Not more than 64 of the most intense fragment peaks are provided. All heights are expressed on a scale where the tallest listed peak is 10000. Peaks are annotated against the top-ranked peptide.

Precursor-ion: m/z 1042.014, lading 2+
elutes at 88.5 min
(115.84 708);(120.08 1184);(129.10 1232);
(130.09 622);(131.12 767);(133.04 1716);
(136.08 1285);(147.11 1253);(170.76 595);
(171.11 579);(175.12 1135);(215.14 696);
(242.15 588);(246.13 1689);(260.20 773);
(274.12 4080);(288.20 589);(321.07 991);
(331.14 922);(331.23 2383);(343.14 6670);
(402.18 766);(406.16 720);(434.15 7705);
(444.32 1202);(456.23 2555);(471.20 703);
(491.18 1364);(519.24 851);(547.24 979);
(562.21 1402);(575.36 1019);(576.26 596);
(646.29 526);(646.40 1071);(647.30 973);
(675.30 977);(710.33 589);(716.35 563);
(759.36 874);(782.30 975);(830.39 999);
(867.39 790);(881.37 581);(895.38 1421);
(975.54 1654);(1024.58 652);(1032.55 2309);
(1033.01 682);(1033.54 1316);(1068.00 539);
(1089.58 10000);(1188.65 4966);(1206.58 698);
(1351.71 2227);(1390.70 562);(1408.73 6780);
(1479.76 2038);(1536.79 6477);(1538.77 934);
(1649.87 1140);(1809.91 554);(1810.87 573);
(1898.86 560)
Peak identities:
- 147.11: y1
- 260.20: y2
- 331.23: y3
- 444.32: y4
- 575.36: y5
- 646.40: y6
- 975.54: y9
- 1032.55: y10
- 1089.58: y11
- 1188.65: y12
- 1351.71: y13
- 1408.73: y14
- 1479.76: y15
- 1536.79: y16
- 1649.87: y17
- 1809.91: y18
- 274.12: b2
- 434.15: b3
- 547.24: b4
- 675.30: b6
- 895.38: b8
- 129.10: y1-H2O
- 130.09: y1-NH3
- 1390.70: y14-H2O
- 246.13: a2
- 406.16: a3
- 519.24: a4
- 647.30: a6
- 1033.01: p-H2O^2
- 171.11: internal IG
- 242.15: internal IGA
- 321.07: internal C[Carbamidomethyl]C[Carbamidomethyl]
- 331.14: internal C[Carbamidomethyl]IG
- 402.18: internal C[Carbamidomethyl]IGA
- 491.18: internal C[Carbamidomethyl]C[Carbamidomethyl]IG
- 133.04: imm. C(cam)
- 136.08: imm. Y
Peptide: IC[Carbamidomethyl]C[Carbamidomethyl]IGAGYVGGPTMAMIALK
Estimated probability: 99%
Alternative assignments: nothing close
Calculated mass: 2082.0134 Da
Intensity explained: 73%
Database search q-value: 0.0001

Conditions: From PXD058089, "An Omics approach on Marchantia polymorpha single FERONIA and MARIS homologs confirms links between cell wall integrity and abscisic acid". Organism: Marchantia polymorpha. The sample: run type: fraction series; material: thallus with rhizoids; pooled conditions: Tak-1, Tak-2, Mpfer-1, Mpmri-1; extract: strong cation exchange fractionation; fraction: SCX fraction 7. Digestion was done with trypsin. For these measurements the instrument was Q Exactive Plus and fragmentation was done by HCD.